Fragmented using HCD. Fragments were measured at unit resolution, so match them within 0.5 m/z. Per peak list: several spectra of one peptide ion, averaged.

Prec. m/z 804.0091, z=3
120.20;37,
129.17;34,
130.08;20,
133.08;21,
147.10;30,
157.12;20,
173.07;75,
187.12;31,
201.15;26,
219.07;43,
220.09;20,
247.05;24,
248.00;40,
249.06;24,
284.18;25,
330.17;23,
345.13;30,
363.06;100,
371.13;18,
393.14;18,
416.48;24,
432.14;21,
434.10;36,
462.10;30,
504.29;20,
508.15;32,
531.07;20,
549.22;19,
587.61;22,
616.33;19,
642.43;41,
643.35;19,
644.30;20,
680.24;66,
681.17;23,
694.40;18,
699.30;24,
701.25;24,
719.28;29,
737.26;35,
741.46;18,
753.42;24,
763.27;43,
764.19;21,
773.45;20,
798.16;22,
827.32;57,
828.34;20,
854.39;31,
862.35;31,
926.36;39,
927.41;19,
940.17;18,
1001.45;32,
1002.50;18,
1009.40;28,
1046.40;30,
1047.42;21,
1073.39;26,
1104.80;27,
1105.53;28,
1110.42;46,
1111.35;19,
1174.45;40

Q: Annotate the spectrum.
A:
y1+: 147.10
y3+: 393.14
y4+: 508.15
y6+: 680.24
y7+: 827.32
y8+: 926.36
y9+: 1073.39
y10+: 1174.45
y11++: 644.30
b2+: 248.00
b3+: 363.06
b4+: 462.10
b5+: 549.22
b7+: 737.26
b19++: 1009.40
b5-H2O+: 531.07
b7-H2O+: 719.28
a1+: 133.08
prec-H2O+++: 798.16
y6+ M+1: 681.17
y7+ M+1: 828.34
y8+ M+1: 927.41

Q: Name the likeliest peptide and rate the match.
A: C[Carbamidomethyl]SDVSSTIDASLTM[Oxidation]VM[Oxidation]GDDM[Oxidation]VK [99%]

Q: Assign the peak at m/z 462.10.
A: The ion b4+ accounts for m/z 462.10: the first 4 residues (CSDV), charge 1+.

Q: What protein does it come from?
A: Glyceraldehyde-3-phosphate dehydrogenase A, chloroplastic (GAPA, P09315), residues 355 to 376.

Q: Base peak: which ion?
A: m/z 363.06 = b3+; the first 3 residues (CSD), charge 1+.

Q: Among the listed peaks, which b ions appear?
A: b2, b3, b4, b5, b7 and b19.